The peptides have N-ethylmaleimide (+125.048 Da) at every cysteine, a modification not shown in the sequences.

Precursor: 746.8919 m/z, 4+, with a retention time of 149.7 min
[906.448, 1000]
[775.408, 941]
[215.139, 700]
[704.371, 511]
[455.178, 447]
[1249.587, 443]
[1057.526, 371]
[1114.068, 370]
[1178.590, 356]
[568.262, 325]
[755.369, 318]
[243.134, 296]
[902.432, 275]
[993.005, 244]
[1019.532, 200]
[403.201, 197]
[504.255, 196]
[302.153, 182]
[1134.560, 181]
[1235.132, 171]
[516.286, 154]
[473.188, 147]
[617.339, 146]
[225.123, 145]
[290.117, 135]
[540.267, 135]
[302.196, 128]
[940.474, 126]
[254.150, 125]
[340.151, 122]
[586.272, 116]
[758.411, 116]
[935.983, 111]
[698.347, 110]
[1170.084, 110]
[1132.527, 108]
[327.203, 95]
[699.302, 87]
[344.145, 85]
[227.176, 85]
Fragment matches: 935.98 y16 2+; 993.01 y17 2+; 1057.53 y18 2+; 1114.07 y19 2+; 1178.59 y20 2+; 1235.13 y21 2+; 215.14 b2; 403.20 b4; 516.29 b5; 758.41 b7; 1170.08 y20-NH3 2+; 254.15 b3-H2O; 290.12 int(TGM); 302.15 int(GML)
Top hit: ITGMLLEIENSELLHM(+15.99)IEDQEALKAK
Confidence: 0.90
Mods: oxidation on M16
Elemental formula: C129H218N32O44S2
Theoretical neutral mass: 2983.5246 Da
Matched intensity: 33%
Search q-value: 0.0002
Protein: Polyadenylate-binding protein (pAbp, P21187)
Position in protein: 591-616
Protein's organism: Drosophila melanogaster
Neutral mass: 2983.538 Da
Order not shown by the fragments: I1-T2, G3-M4, S11-K26

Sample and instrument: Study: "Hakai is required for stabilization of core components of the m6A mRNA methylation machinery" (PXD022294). Species: Drosophila melanogaster. Sample details: strain: S2R+; material: cells; silac mix: Hakai knockdown (heavy) vs lacZ control knockdown (light), forward. Protease used: trypsin. Fragmentation by HCD; spectra measured on Q Exactive Plus.